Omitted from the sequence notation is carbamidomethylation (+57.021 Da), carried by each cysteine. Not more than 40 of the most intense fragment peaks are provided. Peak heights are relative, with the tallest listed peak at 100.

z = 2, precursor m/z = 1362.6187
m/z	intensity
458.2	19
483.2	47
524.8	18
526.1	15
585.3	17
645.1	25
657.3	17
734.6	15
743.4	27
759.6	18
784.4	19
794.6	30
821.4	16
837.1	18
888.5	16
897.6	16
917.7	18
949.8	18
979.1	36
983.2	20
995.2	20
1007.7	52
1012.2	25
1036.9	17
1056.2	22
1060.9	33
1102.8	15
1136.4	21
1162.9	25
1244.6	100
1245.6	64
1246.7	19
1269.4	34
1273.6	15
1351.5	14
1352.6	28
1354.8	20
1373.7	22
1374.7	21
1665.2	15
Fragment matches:
* 483.2 = y5
* 784.4 = y8
* 897.6 = y9
* 1060.9 = y10
* 1244.6 = y12
* 1373.7 = y13
* 759.6 = b8
* 1007.7 = b10
* 1351.5 = b13
* 888.5 = b9-18
* 1245.6 = y12+i
* 1374.7 = y13+i
Possible sequences:
1) ASGEDALDFTQESEPSYISDVGPPGR 90%
Modified residues: none; Formula: C116H174N30O46; Precursor error: +1.1 ppm; Intensity explained: 42%; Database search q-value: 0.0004; Peptide ends: one end was not made by the enzyme; Residues whose order the peaks leave open: A1-D8, F9-T10, Q11-S13, P15-S16, S19-V21, G22-R26

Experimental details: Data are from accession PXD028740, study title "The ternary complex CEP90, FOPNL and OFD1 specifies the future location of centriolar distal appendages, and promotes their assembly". Source species: Homo sapiens. Conditions of this sample: strain: HEK293 Flp-In T-REx; material: centrosome-nucleus complexes; extract: streptavidin pull-down (BioID). Proteins were digested with trypsin. Mass spectrometer Orbitrap Fusion, fragmentation CID. MS2 resolution: low (0.5 m/z tolerance).